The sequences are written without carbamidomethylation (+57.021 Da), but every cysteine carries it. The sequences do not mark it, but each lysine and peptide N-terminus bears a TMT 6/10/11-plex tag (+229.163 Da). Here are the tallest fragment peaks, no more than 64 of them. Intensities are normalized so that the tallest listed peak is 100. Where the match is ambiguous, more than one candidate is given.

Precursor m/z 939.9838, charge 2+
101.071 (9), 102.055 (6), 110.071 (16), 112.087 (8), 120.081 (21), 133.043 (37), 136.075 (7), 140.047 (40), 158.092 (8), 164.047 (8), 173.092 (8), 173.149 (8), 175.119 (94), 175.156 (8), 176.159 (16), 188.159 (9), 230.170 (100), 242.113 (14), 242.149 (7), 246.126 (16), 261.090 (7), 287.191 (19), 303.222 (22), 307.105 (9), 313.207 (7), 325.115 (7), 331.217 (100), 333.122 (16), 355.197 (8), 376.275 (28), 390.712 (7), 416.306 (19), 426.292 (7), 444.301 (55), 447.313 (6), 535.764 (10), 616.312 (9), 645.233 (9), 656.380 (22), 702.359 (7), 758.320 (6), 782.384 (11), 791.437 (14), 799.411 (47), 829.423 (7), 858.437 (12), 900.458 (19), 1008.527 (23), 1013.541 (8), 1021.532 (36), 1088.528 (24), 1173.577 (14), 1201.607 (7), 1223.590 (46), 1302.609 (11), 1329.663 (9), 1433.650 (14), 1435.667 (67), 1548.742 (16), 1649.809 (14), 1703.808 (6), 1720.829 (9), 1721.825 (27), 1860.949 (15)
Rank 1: TLPDSDTEIQLFDR (secure)
Precursor error: -2.3 ppm
Intensity explained: 56%
Protein: Uncharacterized protein (NEMVEDRAFT_v1g242212, A7S1K1)
Species: Nematostella vectensis
Precursor neutral mass: 1877.953 Da
Specificity: one end was not made by the enzyme
Residues the ladder does not order: P3-D4, S5-D6, T7-E8, L11-D13
Identified fragments:
101.071 9 imm. Q
102.055 6 imm. E
110.071 16 ?
112.087 8 imm. R-17
120.081 21 imm. F
133.043 37 ?
136.075 7 ?
140.047 40 ?
158.092 8 y1-17
164.047 8 ?
173.092 8 ?
173.149 8 ?
175.119 94 y1
175.156 8 ?
176.159 16 ?
188.159 9 ?
230.170 100 cleaved tag
242.113 14 ?
242.149 7 int IQ
246.126 16 ?
261.090 7 ?
287.191 19 ?
303.222 22 a1
307.105 9 ?
313.207 7 ?
325.115 7 ?
331.217 100 b1
333.122 16 ?
355.197 8 ?
376.275 28 ?
390.712 7 ?
416.306 19 a2
426.292 7 b2-18
444.301 55 b2
447.313 6 ?
535.764 10 ?
616.312 9 ?
645.233 9 int PDSDTE
656.380 22 b4
702.359 7 ?
758.320 6 ?
782.384 11 ?
791.437 14 y6
799.411 47 ?
829.423 7 ?
858.437 12 b6
900.458 19 ?
1008.527 23 ?
1013.541 8 ?
1021.532 36 y8
1088.528 24 b8
1173.577 14 ?
1201.607 7 b9
1223.590 46 y10
1302.609 11 ?
1329.663 9 b10
1433.650 14 ?
1435.667 67 y12
1548.742 16 y13
1649.809 14 ?
1703.808 6 ?
1720.829 9 ?
1721.825 27 ?
1860.949 15 ?

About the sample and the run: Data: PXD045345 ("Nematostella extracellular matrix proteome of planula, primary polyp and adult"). Taxonomy: Nematostella vectensis. Experimental condition: material: decellularized mesoglea (extracellular matrix). The protease here was trypsin. Acquired on Q Exactive.